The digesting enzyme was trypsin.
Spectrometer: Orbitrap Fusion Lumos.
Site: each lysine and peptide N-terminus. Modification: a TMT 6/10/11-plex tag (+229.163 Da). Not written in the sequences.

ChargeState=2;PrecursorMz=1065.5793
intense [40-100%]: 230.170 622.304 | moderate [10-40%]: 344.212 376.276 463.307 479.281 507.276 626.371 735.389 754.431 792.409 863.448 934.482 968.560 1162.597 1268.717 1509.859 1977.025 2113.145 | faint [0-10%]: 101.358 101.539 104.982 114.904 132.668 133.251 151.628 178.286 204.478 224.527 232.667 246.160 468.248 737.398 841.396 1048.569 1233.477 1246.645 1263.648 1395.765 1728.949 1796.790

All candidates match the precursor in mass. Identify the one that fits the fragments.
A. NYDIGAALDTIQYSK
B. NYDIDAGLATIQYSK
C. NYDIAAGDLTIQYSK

Option A, NYDIGAALDTIQYSK. The b and y ion matches total 15 for A, 12 for B and 13 for C.

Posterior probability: 0.99
Fragment annotation:
y1: 376.28
y2: 463.31
y3: 626.37
y4: 754.43
y6: 968.56
y11: 1395.77
b1: 344.21
b2: 507.28
b3: 622.30
b4: 735.39
b5: 792.41
b6: 863.45
b7: 934.48
b9: 1162.60
b10: 1263.65
y4-NH3: 737.40
a2: 479.28
cleaved tag: 230.17